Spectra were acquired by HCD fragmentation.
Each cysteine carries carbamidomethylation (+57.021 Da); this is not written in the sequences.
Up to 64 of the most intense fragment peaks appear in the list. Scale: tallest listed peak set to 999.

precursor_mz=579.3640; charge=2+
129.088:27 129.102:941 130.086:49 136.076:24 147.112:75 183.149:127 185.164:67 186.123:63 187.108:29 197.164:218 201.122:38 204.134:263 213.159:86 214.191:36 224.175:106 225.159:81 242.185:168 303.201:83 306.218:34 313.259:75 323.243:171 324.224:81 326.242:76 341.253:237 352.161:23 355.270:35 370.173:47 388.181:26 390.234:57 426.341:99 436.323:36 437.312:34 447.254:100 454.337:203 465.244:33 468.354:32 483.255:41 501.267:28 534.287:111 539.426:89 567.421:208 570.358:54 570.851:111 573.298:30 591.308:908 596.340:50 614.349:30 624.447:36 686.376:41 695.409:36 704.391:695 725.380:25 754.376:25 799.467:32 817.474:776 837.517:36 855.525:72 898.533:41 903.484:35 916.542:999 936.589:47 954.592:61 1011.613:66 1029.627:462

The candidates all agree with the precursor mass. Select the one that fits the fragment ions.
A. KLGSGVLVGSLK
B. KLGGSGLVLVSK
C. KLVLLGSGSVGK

Option C. Matched b and y ions: 6 for A, 5 for B and 19 for C.

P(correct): 99%
Fragment annotation: y1-H2O at 129.102, y1-NH3 at 130.086, y1 at 147.112, internal LV-CO at 185.164, y2-H2O at 186.123, y2-NH3 at 187.108, y2 at 204.134, internal LV at 213.159, a2 at 214.191, b2-H2O at 224.175, b2-NH3 at 225.159, b2 at 242.185, y3 at 303.201, a3 at 313.259, b3-H2O at 323.243, b3-NH3 at 324.224, internal LVL at 326.242, b3 at 341.253, y4 at 390.234, a4 at 426.341, b4-H2O at 436.323, b4-NH3 at 437.312, y5 at 447.254, b4 at 454.337, y6 at 534.287, a5 at 539.426, b5 at 567.421, p-H2O++ at 570.358, p-NH3++ at 570.851, y7-H2O at 573.298, y7 at 591.308, b6 at 624.447, y8-H2O at 686.376, y8 at 704.391, y9-H2O at 799.467, y9 at 817.474, b9-H2O at 837.517, b9 at 855.525, y10-H2O at 898.533, y10 at 916.542, b10-H2O at 936.589, b10 at 954.592, b11 at 1011.613, y11 at 1029.627